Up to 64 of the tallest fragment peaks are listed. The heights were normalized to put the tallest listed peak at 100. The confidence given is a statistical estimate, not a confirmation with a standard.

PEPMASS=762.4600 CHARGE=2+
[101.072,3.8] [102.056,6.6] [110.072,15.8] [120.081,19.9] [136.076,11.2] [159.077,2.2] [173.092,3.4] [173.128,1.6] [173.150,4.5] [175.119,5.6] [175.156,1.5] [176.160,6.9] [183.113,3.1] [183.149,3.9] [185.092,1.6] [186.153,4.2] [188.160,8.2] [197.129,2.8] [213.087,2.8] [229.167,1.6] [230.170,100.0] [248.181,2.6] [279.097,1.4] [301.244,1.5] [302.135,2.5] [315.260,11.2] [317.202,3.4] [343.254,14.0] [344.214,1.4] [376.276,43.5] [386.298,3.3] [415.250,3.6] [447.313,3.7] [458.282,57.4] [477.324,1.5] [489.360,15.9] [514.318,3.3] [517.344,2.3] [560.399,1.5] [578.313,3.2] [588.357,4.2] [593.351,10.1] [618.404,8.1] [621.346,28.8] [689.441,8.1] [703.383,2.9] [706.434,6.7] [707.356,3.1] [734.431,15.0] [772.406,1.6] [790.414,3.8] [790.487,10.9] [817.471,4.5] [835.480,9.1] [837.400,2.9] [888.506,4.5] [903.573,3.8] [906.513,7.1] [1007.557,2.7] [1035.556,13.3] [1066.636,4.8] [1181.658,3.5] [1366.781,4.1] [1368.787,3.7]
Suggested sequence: (tmt)-LDYITAEIK(tmt)
Estimated probability: 0.99
Chemical formula: C65[13C]8H120N12[15N]2O20
Precursor error: +2.8 ppm
Cleavages seen: 8 of 8
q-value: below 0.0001
Measured neutral mass: 1522.905 Da
Order not fixed by the main ion series: none
Fragment assignments:
[101.072,3.8][?] [102.056,6.6][imm(E)] [110.072,15.8][?] [120.081,19.9][?] [136.076,11.2][imm(Y)] [159.077,2.2][?] [173.092,3.4][int(TA)] [173.128,1.6][?] [173.150,4.5][?] [175.119,5.6][?] [175.156,1.5][?] [176.160,6.9][?] [183.113,3.1][?] [183.149,3.9][?] [185.092,1.6][?] [186.153,4.2][?] [188.160,8.2][?] [197.129,2.8][?] [213.087,2.8][?] [229.167,1.6][?] [230.170,100.0][intact tag] [248.181,2.6][?] [279.097,1.4][int(DY)] [301.244,1.5][?] [302.135,2.5][int(TAE)] [315.260,11.2][a1] [317.202,3.4][?] [343.254,14.0][b1] [344.214,1.4][?] [376.276,43.5][y1] [386.298,3.3][?] [415.250,3.6][?] [447.313,3.7][?] [458.282,57.4][b2] [477.324,1.5][?] [489.360,15.9][y2] [514.318,3.3][?] [517.344,2.3][?] [560.399,1.5][?] [578.313,3.2][?] [588.357,4.2][?] [593.351,10.1][a3] [618.404,8.1][y3] [621.346,28.8][b3] [689.441,8.1][y4] [703.383,2.9][?] [706.434,6.7][a4] [707.356,3.1][?] [734.431,15.0][b4] [772.406,1.6][?] [790.414,3.8][?] [790.487,10.9][y5] [817.471,4.5][b5-H2O] [835.480,9.1][b5] [837.400,2.9][?] [888.506,4.5][b6-H2O] [903.573,3.8][y6] [906.513,7.1][b6] [1007.557,2.7][a7] [1035.556,13.3][b7] [1066.636,4.8][y7] [1181.658,3.5][y8] [1366.781,4.1][?] [1368.787,3.7][?]

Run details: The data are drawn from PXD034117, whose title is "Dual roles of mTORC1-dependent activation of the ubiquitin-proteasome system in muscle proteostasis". organism=Mus musculus. Recorded for this sample: material: skeletal muscle. Protease used: trypsin. Source instrument: Q Exactive HF.